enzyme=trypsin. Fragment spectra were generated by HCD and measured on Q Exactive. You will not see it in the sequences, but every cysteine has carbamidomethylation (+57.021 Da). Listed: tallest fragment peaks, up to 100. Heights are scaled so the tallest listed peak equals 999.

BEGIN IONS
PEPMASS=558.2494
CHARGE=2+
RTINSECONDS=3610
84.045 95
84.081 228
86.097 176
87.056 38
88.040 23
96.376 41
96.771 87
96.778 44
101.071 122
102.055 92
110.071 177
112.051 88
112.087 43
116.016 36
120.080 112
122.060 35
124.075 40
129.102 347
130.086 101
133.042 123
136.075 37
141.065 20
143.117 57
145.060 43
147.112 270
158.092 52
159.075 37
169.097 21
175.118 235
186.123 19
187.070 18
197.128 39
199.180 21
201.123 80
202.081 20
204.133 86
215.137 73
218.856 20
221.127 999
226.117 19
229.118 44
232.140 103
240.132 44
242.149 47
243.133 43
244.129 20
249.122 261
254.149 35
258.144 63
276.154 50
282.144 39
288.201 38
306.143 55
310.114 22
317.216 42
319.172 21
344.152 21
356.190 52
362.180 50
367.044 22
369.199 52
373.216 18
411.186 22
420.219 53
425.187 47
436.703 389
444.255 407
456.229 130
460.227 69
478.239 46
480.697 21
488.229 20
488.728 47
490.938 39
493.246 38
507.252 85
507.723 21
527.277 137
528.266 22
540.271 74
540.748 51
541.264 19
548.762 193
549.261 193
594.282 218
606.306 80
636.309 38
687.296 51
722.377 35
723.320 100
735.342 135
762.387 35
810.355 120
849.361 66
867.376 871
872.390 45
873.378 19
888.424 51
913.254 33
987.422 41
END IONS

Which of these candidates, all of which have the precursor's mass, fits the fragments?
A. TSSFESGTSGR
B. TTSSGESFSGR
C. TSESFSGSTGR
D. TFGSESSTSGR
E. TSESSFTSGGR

D. b and y ions matched: 5 for A, 4 for B, 4 for C, 12 for D and 3 for E.

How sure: high
Marked peaks:
m/z 84.045: E-H2O immonium
m/z 102.055: E immonium
m/z 112.087: R-NH3 immonium
m/z 120.080: F immonium
m/z 158.092: y1-NH3
m/z 175.118: y1
m/z 221.127: a2
m/z 232.140: y2
m/z 249.122: b2
m/z 306.143: b3
m/z 319.172: y3
m/z 420.219: y4
m/z 425.187: y9-H2O++
m/z 507.252: y5
m/z 507.723: y10++
m/z 594.282: y6
m/z 723.320: y7
m/z 810.355: y8
m/z 849.361: y9-H2O
m/z 867.376: y9